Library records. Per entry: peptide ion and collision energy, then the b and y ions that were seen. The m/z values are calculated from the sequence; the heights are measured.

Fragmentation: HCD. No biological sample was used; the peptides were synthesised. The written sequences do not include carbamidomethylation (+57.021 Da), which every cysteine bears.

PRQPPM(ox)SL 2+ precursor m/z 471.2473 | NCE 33
132.10;374 <y1>
219.13;738 <y2>
240.14;902 <b4^2+>
254.16;751 <b2>
288.67;701 <b5^2+>
362.18;818 <b6^2+>
366.17;77 <y3>
382.22;1000 <b3>
405.70;213 <b7^2+>
463.22;307 <y4>
479.27;312 <b4>
560.27;265 <y5>
576.33;60 <b5>
723.36;611 <b6>
810.39;174 <b7>
844.43;101 <y7>

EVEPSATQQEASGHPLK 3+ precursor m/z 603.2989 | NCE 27
147.11;13 <y1>
229.12;93 <b2>
260.20;6 <y2>
319.68;6 <y6^2+>
355.20;14 <y7^2+>
357.25;108 <y3>
358.16;35 <b3>
419.72;4 <y8^2+>
483.75;13 <y9^2+>
494.31;7 <y4>
547.78;22 <y10^2+>
551.33;27 <y5>
598.31;100 <y11^2+>
613.28;28 <b6>
633.83;68 <y12^2+>
638.36;66 <y6>
677.34;125 <y13^2+>
709.40;91 <y7>
714.33;4 <b7>
725.87;1000 <y14^2+>
790.39;117 <y15^2+>
838.44;69 <y8>
842.39;3 <b8>
966.50;54 <y9>
1195.61;20 <y11>
1266.64;6 <y12>
1353.68;5 <y13>

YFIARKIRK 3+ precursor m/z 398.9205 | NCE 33
147.11;18 <y1>
303.21;13 <y2>
311.14;34 <b2>
350.75;16 <y5^2+>
386.27;159 <y6^2+>
416.30;47 <y3>
442.81;829 <y7^2+>
516.35;1000 <y8^2+>
544.39;46 <y4>
771.53;3 <y6>
779.46;2 <b6>

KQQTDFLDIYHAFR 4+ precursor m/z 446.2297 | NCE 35
175.12;853 <y1>
257.16;224 <b2>
265.65;623 <y4^2+>
322.19;223 <y2>
347.18;539 <y5^2+>
385.22;111 <b3>
393.22;715 <y3>
403.72;259 <y6^2+>
431.23;45 <b7^2+>
461.23;819 <y7^2+>
486.27;121 <b4>
517.77;418 <y8^2+>
530.28;978 <y4>
591.31;74 <y9^2+>
601.29;589 <b5>
693.35;1000 <y5>
695.34;52 <b11^2+>
748.36;206 <b6>
806.43;202 <y6>
921.46;383 <y7>
1034.54;47 <y8>

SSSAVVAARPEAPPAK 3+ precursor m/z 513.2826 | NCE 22
147.11;17 <y1>
175.07;233 <b2>
242.15;12 <y5^2+>
262.10;32 <b3>
333.14;108 <b4>
355.20;18 <y7^2+>
415.23;61 <b9^2+>
432.21;139 <b5>
433.25;29 <y8^2+>
468.77;124 <y9^2+>
483.29;13 <y5>
504.29;396 <y10^2+>
531.28;34 <b6>
553.82;1000 <y11^2+>
602.31;20 <b7>
603.35;594 <y12^2+>
638.87;331 <y13^2+>
682.39;955 <y14^2+>
709.39;57 <y7>
725.90;80 <y15^2+>

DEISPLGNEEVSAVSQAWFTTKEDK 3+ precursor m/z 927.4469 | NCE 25
147.11;28 <y1>
245.08;480 <b2>
358.16;340 <b3>
445.19;306 <b4>
542.25;25 <b5>
655.33;31 <b6>
670.83;26 <y11^2+>
712.35;16 <b7>
755.88;21 <y13^2+>
799.40;26 <y14^2+>
848.93;21 <y15^2+>
868.44;23 <y7>
913.45;50 <y16^2+>
977.97;29 <y17^2+>
1034.99;60 <y18^2+>
1054.52;36 <y8>
1063.51;244 <y19^2+>
1120.05;65 <y20^2+>
1125.56;21 <y9>
1168.57;1000 <y21^2+>
1212.09;504 <y22^2+>
1268.63;57 <y23^2+>